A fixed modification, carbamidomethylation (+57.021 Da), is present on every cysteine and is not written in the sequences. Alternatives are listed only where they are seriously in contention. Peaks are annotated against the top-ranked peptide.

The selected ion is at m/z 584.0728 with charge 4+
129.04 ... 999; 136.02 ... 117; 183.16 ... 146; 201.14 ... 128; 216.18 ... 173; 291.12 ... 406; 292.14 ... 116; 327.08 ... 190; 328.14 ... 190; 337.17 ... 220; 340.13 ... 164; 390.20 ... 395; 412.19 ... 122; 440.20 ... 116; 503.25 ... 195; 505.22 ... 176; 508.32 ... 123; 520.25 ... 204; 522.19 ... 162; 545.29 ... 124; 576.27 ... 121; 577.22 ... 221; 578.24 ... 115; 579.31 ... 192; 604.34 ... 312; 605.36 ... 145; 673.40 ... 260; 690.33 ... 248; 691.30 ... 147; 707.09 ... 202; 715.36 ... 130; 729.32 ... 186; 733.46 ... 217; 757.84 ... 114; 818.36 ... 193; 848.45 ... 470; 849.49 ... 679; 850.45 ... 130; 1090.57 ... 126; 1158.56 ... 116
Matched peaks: y3 +SGK at 291.12, y4 +V at 390.20, y5 +I at 503.25, y6 +T at 604.34, y7 +E at 733.46, y8 +D at 848.45, y10 +EI at 1090.57, b2 +SK at 216.18, b6(2+) at 328.14, y1-H2O at 129.04, y7-H2O or y13(2+) at 715.36, y6+i at 605.36
Top candidate: SKPDNIHLKPIEIDETIVSGK
Reliability: 0.99
Mods: none
Theoretical neutral mass: 2332.2638 Da
Precursor error: -0.7 ppm
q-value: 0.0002
Protein: Uncharacterized protein (Tery_0196, Q119Y9)
Species: Trichodesmium erythraeum
Neutral mass: 2332.262 Da
Order not fixed by the main ion series: S1-K2, P3-I6, H7-I11, E12-I13, S19-K21

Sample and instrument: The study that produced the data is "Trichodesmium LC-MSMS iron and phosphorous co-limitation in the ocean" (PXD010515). The sample analysed here came from Trichodesmium erythraeum IMS101. Recorded for this sample: strain: IMS101. Proteins were proteolysed with trypsin. The data come from Orbitrap Fusion. MS2 resolution: low (0.5 m/z tolerance).